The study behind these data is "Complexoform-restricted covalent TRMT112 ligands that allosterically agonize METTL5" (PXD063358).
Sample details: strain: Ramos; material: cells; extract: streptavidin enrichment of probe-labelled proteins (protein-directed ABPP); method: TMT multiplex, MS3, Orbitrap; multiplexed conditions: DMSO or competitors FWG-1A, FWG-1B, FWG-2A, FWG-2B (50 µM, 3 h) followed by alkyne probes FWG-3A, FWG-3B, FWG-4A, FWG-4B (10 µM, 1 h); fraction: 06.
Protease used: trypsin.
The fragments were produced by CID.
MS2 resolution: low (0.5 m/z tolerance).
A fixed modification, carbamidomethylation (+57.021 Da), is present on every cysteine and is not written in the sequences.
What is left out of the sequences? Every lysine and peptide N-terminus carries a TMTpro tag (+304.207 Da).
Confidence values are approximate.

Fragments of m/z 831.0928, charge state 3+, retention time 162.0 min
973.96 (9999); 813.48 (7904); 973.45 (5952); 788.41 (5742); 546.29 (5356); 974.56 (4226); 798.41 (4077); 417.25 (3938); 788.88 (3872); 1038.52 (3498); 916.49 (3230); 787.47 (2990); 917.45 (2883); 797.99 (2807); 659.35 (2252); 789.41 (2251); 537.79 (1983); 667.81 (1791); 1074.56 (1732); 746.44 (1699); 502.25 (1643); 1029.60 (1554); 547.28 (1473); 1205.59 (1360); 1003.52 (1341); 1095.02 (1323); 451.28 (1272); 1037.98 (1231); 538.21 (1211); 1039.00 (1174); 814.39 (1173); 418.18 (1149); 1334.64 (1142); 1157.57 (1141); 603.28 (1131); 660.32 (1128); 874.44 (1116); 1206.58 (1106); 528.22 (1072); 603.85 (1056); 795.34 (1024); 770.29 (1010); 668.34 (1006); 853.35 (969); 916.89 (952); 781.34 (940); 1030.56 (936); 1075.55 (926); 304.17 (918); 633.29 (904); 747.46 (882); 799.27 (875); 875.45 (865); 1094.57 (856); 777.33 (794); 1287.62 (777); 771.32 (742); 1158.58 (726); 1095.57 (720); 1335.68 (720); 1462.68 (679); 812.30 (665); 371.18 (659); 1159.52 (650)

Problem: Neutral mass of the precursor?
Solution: 2490.257 Da, found by subtracting 1.00728 from the m/z and multiplying the difference by 3.

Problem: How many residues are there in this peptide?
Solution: The peptide has 18 residues.

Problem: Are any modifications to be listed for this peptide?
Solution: No, none.

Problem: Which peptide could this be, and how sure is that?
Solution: EQALQEAMEQLEQLELER
Conf.: very high, 99%

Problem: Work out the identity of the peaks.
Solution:
304.17 → y2
417.25 → y3
418.18 → y3 13C
528.22 → y4-H2O
546.29 → y4
547.28 → y4 13C
633.29 → b3
659.35 → y5
660.32 → y5 13C
667.81 → b9²⁺
746.44 → b4
747.46 → b4 13C
787.47 → y6
788.41 → b11²⁺
853.35 → b12²⁺
874.44 → b5
916.49 → y7
916.89 → b13²⁺
973.96 → b14²⁺
1003.52 → b6
1029.60 → y8
1030.56 → y8 13C
1037.98 → b15²⁺
1074.56 → b7
1075.55 → b7 13C
1095.02 → b16²⁺
1157.57 → y9
1158.58 → y9 13C
1205.59 → b8
1206.58 → b8 13C
1334.64 → b9
1335.68 → b9 13C
1462.68 → b10

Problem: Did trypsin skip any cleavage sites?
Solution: Zero missed sites.

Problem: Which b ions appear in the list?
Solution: b3, b4, b5, b6, b7, b8, b9, b10, b11, b12, b13, b14, b15 and b16.

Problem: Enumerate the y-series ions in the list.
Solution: y2, y3, y4, y5, y6, y7, y8 and y9.